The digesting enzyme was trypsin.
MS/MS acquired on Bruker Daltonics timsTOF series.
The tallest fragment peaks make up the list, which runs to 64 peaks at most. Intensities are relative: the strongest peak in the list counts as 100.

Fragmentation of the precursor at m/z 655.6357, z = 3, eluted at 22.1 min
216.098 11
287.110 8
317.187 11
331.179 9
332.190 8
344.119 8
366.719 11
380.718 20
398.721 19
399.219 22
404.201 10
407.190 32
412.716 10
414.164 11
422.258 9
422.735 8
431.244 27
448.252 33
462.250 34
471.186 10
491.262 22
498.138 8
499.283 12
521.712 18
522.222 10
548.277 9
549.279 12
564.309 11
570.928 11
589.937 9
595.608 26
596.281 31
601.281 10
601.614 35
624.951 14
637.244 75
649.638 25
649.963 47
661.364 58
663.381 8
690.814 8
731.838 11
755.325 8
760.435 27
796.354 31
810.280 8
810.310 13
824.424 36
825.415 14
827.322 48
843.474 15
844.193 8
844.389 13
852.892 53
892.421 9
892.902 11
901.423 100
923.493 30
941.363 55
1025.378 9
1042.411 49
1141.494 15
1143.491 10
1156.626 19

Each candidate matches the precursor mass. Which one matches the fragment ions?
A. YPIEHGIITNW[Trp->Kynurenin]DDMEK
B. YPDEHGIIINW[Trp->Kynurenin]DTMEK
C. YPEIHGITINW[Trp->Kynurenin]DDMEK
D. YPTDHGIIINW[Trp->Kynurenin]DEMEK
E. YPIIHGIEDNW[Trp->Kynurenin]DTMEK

YPIEHGIITNW[Trp->Kynurenin]DDMEK, listed as A.

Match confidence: high, 90%
Ion assignments: 216.098 (internal TN); 407.190 (y3); 414.164 (y6 2+); 462.250 (b8 2+); 471.186 (y7 2+); 521.712 (y8 2+); 522.222 (y4); 601.281 (y15 3+); 637.244 (y5); 649.638 (prec-H2O 3+); 649.963 (prec-NH3 3+); 731.838 (y12 2+); 796.354 (y13 2+); 827.322 (y6); 844.389 (y14-NH3 2+); 852.892 (y14 2+); 892.421 (y15-H2O 2+); 892.902 (y15-NH3 2+); 901.423 (y15 2+); 923.493 (b8); 941.363 (y7); 1025.378 (y8-NH3); 1042.411 (y8)